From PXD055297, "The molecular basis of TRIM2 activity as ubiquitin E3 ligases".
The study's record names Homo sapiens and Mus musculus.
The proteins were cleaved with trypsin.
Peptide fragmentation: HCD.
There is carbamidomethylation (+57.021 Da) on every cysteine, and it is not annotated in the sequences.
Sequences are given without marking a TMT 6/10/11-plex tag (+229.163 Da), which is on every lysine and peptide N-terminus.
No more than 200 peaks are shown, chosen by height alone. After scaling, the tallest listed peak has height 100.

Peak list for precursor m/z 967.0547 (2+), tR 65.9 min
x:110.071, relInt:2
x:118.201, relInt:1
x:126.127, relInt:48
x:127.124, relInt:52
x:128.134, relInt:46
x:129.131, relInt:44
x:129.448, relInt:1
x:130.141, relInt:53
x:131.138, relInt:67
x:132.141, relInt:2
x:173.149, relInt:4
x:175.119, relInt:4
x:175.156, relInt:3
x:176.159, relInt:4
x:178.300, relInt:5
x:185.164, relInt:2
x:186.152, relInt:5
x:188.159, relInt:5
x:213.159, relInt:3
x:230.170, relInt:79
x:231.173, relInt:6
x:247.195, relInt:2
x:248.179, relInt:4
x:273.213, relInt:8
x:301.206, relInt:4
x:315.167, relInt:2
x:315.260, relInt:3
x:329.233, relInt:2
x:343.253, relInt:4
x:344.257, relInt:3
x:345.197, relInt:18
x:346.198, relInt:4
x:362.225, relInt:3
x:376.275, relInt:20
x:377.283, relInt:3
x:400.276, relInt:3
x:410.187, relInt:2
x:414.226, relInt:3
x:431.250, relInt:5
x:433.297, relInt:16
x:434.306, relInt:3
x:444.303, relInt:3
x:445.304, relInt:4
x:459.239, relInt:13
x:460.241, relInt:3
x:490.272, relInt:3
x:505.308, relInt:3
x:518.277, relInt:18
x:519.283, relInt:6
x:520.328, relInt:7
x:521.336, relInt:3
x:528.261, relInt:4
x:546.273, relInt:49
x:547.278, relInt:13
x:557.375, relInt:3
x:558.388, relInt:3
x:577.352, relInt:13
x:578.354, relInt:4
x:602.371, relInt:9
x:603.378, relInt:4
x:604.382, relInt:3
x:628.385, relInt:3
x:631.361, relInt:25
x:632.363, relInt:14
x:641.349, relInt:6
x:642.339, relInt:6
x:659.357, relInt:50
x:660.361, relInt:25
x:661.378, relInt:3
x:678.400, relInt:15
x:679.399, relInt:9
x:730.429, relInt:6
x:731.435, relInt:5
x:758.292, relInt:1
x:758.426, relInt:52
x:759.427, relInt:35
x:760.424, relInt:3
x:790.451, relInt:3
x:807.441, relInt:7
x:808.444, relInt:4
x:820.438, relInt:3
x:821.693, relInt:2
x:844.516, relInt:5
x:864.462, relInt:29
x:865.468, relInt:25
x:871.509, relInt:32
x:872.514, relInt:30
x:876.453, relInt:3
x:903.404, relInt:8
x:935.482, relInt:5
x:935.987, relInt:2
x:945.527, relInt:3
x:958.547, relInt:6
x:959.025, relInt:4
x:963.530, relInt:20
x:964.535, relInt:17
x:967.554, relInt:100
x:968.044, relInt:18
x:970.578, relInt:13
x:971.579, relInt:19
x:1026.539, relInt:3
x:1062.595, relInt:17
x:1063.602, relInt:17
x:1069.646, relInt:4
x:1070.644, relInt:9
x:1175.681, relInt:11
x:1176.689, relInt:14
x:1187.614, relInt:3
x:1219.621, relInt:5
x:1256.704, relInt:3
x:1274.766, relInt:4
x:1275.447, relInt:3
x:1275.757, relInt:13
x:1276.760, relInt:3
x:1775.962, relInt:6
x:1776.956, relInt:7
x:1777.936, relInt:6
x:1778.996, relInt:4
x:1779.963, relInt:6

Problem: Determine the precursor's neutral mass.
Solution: That works out to 1932.095 Da: (m/z − 1.00728) × 2.

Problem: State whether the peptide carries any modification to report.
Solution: Nope.

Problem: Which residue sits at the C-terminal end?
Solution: It is lysine (K).

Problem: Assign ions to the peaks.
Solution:
m/z 376.275: y1 +K
m/z 433.297: y2 +G
m/z 520.328: y3 +S
m/z 577.352: y4 +G
m/z 678.400: y5 +T
m/z 807.441: y6 +E
m/z 864.462: y7 +G
m/z 963.530: y8 +V
m/z 1062.595: y9 +V
m/z 1175.681: y10 +I
m/z 345.197: b1 +D
m/z 459.239: b2 +N
m/z 546.273: b3 +S
m/z 659.357: b4 +I
m/z 758.426: b5 +V
m/z 871.509: b6 +I
m/z 970.578: b7 +V
m/z 1069.646: b8 +V
m/z 661.378: y5-NH3
m/z 945.527: y8-H2O
m/z 528.261: b3-H2O
m/z 641.349: b4-H2O
m/z 518.277: a3
m/z 631.361: a4
m/z 730.429: a5
m/z 958.547: precursor-NH3^2
m/z 185.164: IV-CO internal
m/z 213.159: IV internal
m/z 315.167: NSI internal
m/z 230.170: intact tag
m/z 126.127: reporter ion
m/z 127.124: reporter ion
m/z 128.134: reporter ion
m/z 129.131: reporter ion
m/z 130.141: reporter ion
m/z 131.138: reporter ion
m/z 132.141: reporter ion M+1
m/z 231.173: intact tag M+1
m/z 346.198: b1 M+1
m/z 460.241: b2 M+1
m/z 519.283: a3 M+1
m/z 521.336: y3 M+1
m/z 547.278: b3 M+1
m/z 578.354: y4 M+1
m/z 632.363: a4 M+1
m/z 660.361: b4 M+1
m/z 679.399: y5 M+1
m/z 731.435: a5 M+1
m/z 759.427: b5 M+1
m/z 760.424: b5 M+2
m/z 808.444: y6 M+1
m/z 865.468: y7 M+1
m/z 872.514: b6 M+1
m/z 964.535: y8 M+1
m/z 1063.602: y9 M+1
m/z 1176.689: y10 M+1

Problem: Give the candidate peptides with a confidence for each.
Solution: DNSIVIVVGETGSGK
Conf.: 0.99

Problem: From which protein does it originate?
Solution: Pre-mRNA-splicing factor ATP-dependent RNA helicase PRP16 (DHX38, Q92620, Homo sapiens), residues 547 to 561 (other genes whose proteins hold it: 2).

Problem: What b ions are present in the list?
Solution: b1, b2, b3, b4, b5, b6, b7 and b8.

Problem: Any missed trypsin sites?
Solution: Missed sites: 0.